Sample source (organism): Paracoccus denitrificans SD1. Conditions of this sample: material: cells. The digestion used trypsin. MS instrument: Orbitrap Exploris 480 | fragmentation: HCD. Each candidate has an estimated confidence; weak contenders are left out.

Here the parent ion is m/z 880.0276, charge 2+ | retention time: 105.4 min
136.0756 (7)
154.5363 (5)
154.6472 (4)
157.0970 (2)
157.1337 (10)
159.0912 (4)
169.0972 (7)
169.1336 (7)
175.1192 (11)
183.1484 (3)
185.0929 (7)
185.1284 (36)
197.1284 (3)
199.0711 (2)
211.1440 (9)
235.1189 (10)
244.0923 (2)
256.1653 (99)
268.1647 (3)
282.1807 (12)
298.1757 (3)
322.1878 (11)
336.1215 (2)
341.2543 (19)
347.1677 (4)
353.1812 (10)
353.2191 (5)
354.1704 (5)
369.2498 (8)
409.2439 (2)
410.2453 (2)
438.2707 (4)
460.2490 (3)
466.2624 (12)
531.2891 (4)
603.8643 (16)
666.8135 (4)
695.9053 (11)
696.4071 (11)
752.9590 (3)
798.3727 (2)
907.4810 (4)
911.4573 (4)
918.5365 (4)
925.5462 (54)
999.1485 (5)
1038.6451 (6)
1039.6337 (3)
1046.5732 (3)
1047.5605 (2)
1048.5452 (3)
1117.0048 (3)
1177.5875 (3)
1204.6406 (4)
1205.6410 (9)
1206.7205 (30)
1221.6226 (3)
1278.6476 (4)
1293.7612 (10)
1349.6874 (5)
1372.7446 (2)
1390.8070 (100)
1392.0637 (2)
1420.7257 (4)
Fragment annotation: PS-CO internal at 157.0970 | a2+ at 157.1337 | PA internal at 169.0972 | y1+ at 175.1192 | LP-CO internal at 183.1484 | PS internal at 185.0929 | b2+ at 185.1284 | LP internal at 211.1440 | b3+ at 256.1653 | ALP internal at 282.1807 | LPS internal at 298.1757 | a4+ at 341.2543 | y3+ at 347.1677 | PSPA internal at 353.1812 | AALP internal at 353.2191 | b4+ at 369.2498 | y4+ at 460.2490 | y5+ at 531.2891 | y12++ at 603.8643 | y14++ at 695.9053 | y14++ iso1 at 696.4071 | y9+ at 925.5462 | y12+ at 1206.7205 | y13+ at 1293.7612 | y14+ at 1390.8070
Interpretation: LAALPSPALPALIALGDR
Confidence in the match: 99%
Alternative assignments: none
Chemical formula: C81H139N21O22; Theoretical neutral mass: 1758.0404 Da; Error: +0.2 ppm; Source protein: Alpha/beta hydrolase fold protein (Pden_1831, A1B334); Species: Paracoccus denitrificans; Order not shown by the fragments: L1-A2, P7-L9, P10-I13, G16-D17